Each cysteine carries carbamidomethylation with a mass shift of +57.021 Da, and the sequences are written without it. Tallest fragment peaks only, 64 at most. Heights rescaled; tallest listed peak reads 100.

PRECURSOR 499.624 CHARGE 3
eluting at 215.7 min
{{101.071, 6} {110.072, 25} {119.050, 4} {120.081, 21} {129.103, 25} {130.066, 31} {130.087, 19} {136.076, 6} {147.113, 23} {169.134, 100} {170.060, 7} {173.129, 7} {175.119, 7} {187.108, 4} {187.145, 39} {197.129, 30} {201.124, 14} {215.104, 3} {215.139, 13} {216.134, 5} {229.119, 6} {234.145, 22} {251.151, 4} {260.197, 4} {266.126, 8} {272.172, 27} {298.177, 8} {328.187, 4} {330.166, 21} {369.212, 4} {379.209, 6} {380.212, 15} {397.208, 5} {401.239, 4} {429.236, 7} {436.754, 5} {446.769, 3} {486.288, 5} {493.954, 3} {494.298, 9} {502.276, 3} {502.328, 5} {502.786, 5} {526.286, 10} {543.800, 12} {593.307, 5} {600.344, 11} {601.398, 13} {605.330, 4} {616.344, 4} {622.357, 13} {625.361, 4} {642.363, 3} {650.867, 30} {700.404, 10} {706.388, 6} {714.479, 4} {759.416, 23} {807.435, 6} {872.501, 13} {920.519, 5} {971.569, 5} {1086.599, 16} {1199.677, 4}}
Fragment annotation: 101.071 is imm Q, 110.072 is imm H, 120.081 is imm F, 129.103 is y1-H2O, 130.087 is y1-NH3, 147.113 is y1, 169.134 is a2, 173.129 is int(VT-CO), 187.108 is int(DV-CO), 187.145 is int(TL-CO), 197.129 is b2, 201.124 is int(VT), 215.104 is int(DV), 215.139 is int(TL), 216.134 is y2-H2O, 229.119 is int(LD), 234.145 is y2, 251.151 is int(LH), 266.126 is int(HQ), 298.177 is b3, 328.187 is int(LDV), 330.166 is int(TLD), 379.209 is int(LHQ), 380.212 is y6++, 429.236 is int(VTLD), 436.754 is y7++, 486.288 is y8++, 494.298 is y4, 526.286 is b5, 543.800 is y9++, 600.344 is y10++, 605.330 is y5-NH3, 622.357 is y5, 625.361 is b6, 650.867 is y11++, 700.404 is y12++, 759.416 is y6, 872.501 is y7, 971.569 is y8, 1086.599 is y9, 1199.677 is y10
Suggested sequence: PVTLDVLHQIFSK
Est. probability: 99%
Also possible: none
PTMs: none | Monoisotopic mass: 1495.8399 Da | Bond coverage: 11 of 12 | Neutral mass: 1495.850 Da

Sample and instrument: The sample material stems from Homo sapiens. Sample details: material: cell line; strain: TOV112D. How were the ions fragmented? By HCD.